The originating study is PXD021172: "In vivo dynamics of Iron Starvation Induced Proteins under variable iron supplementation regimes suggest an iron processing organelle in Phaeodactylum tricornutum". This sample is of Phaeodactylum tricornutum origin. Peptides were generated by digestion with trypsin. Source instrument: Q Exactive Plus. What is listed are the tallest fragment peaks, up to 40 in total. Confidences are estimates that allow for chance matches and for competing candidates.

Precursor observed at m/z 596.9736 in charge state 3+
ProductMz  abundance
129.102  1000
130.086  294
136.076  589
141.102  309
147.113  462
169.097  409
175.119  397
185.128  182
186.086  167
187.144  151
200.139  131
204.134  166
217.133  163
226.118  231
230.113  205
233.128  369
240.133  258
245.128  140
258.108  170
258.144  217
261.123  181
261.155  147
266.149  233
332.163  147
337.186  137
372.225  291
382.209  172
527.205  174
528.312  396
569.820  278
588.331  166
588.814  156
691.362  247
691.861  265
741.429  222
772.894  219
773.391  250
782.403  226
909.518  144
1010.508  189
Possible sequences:
  FPYAGDVRPGQQTPQK, 90%
Molecular formula: C80H121N23O24; Error: +1.9 ppm; Matched intensity: 45%; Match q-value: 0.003; Protein's organism: Phaeodactylum tricornutum; Order not shown by the fragments: F1-P2, A4-D6, V7-T13, P14-Q15
Annotated peaks:
- y_1-H2O, 129.10
- Y immonium, 136.08
- y_1, 147.11
- y_1-NH3, 130.09
- y_3, 372.23
- y_10(2+), 569.82
- y_13(2+) isotope, 691.86
- y_14(2+) isotope, 773.39
- y_13(2+), 691.36
- y_14(2+), 772.89
- y_2-NH3, 258.14
- a_2, 217.13
- internal PYA, 332.16
- b_2, 245.13